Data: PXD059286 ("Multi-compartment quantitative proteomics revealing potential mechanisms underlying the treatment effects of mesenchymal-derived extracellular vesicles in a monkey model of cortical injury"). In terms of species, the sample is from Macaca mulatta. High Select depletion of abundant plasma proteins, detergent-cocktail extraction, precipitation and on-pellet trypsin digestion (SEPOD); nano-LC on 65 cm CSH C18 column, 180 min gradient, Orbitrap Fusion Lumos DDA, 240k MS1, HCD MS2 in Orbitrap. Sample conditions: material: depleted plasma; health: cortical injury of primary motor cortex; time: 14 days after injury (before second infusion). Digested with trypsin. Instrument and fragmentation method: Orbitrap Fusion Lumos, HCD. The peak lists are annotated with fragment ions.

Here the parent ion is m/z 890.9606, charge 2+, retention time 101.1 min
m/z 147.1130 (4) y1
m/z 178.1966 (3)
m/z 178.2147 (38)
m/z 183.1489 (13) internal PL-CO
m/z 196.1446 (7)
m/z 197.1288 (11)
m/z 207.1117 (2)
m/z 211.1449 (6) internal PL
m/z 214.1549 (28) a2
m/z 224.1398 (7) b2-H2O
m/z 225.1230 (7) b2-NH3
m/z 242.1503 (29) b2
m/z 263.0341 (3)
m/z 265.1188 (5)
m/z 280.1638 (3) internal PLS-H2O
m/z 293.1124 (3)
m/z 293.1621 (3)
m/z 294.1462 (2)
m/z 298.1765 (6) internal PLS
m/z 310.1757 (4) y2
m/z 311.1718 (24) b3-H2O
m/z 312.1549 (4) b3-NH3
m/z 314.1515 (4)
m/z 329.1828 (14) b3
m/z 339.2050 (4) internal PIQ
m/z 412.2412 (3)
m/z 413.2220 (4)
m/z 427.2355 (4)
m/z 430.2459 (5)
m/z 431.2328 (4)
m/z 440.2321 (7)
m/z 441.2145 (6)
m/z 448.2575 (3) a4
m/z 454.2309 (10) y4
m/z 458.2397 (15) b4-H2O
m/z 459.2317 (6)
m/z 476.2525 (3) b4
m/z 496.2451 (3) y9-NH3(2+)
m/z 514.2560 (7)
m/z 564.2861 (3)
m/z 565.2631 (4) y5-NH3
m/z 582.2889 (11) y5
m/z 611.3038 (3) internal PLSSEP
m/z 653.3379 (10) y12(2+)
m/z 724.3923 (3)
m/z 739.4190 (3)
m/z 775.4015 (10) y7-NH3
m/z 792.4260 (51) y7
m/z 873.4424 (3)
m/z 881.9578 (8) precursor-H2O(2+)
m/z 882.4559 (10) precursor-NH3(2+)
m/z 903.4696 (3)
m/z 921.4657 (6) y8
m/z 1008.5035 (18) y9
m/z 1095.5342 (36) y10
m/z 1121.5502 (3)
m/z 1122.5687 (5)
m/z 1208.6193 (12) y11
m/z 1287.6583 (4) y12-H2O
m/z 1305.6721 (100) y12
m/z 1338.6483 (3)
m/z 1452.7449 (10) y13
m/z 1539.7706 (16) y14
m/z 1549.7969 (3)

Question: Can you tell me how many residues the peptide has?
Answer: 16 amino acid residues.

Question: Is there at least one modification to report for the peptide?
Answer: No modification to report.

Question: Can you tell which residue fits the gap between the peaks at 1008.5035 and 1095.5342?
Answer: The difference is 87.0307, which corresponds to serine (S), residue mass 87.0320.

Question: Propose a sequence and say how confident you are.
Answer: QLSFPLSSEPIQGSYK
ID confidence: confident, 99%